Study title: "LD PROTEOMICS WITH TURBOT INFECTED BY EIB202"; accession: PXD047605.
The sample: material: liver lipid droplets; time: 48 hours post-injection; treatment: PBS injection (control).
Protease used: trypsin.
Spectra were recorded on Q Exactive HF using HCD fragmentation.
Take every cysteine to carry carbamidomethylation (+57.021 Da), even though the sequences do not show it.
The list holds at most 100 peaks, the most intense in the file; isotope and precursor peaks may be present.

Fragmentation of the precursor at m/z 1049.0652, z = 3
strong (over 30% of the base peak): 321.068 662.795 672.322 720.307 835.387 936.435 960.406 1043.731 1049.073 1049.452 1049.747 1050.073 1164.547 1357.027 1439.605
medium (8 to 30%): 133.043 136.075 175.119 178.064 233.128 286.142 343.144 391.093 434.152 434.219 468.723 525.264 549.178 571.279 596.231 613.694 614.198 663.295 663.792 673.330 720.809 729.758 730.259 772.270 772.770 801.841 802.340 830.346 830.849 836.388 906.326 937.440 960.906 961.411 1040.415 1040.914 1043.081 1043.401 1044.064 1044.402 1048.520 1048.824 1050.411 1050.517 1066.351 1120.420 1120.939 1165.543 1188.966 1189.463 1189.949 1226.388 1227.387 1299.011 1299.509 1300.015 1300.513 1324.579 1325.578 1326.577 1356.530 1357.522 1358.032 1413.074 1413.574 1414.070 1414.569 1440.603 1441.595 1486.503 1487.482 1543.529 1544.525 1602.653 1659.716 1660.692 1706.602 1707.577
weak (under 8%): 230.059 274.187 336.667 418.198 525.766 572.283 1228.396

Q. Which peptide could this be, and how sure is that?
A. CCLDGYHCCPYGYDCDLTYTHCVR
Probability correct: 0.99
Also possible: n/a

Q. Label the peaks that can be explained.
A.
175.119,y1
274.187,y2
434.219,y3
571.279,y4
286.142,y4++
672.322,y5
336.667,y5++
835.387,y6
418.198,y6++
936.435,y7
468.723,y7++
525.264,y8++
1164.547,y9
1324.579,y10
662.795,y10++
1439.605,y11
720.307,y11++
1602.653,y12
801.841,y12++
1659.716,y13
830.346,y13++
960.406,y15++
1040.415,y16++
1120.420,y17++
1188.966,y18++
1299.011,y20++
1356.530,y21++
1413.074,y22++
321.068,b2
434.152,b3
549.178,b4
906.326,b7
1066.351,b8
1226.388,b9
613.694,b9++
1486.503,b11
1543.529,b12
772.270,b12++
1706.602,b13
133.043,a1
1043.401,parent-NH3+++
1049.073,parent+++
391.093,int(DCD)
596.231,int(PYGYD)
136.075,imm(Y)
525.766,y8++ M+1
572.283,y4 M+1
614.198,b9++ M+1
663.295,y10++ M+1
663.792,y10++ M+2
673.330,y5 M+1
720.809,y11++ M+1
772.770,b12++ M+1
802.340,y12++ M+1
830.849,y13++ M+1
836.388,y6 M+1
937.440,y7 M+1
960.906,y15++ M+1
961.411,y15++ M+2
1040.914,y16++ M+1
1043.731,parent-NH3+++ M+1
1044.064,parent-NH3+++ M+2
1044.402,parent-NH3+++ M+3
1165.543,y9 M+1
1189.463,y18++ M+1
1227.387,b9 M+1
1228.396,b9 M+2
1299.509,y20++ M+1
1300.015,y20++ M+2
1300.513,y20++ M+3
1325.578,y10 M+1
1326.577,y10 M+2
1357.027,y21++ M+1
1357.522,y21++ M+2
1358.032,y21++ M+3
1413.574,y22++ M+1
1414.070,y22++ M+2
1414.569,y22++ M+3
1440.603,y11 M+1
1441.595,y11 M+2
1544.525,b12 M+1

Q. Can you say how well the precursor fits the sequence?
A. The error is -0.4 ppm, given a calculated m/z of 1049.0657.